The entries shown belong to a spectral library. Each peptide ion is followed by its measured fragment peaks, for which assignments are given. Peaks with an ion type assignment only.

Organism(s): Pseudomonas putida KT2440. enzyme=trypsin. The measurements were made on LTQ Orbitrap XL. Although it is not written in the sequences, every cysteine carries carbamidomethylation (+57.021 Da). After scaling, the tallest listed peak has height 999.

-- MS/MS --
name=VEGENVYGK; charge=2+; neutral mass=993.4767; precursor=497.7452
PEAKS
1. 895.414 135 = y8
2. 766.369 385 = y7
3. 400.180 19 = int GENV
4. 367.199 174 = y3
5. 229.118 250 = b2
6. 214.118 297 = int NV
7. 204.134 83 = y2
8. 201.123 579 = a2
9. 186.124 173 = y2-H2O
10. 147.112 111 = y1
11. 129.102 113 = y1-H2O
12. 102.055 76 = immonium E
13. 84.081 43 = immonium K-NH3
14. 72.081 999 = immonium V
How sure: almost certain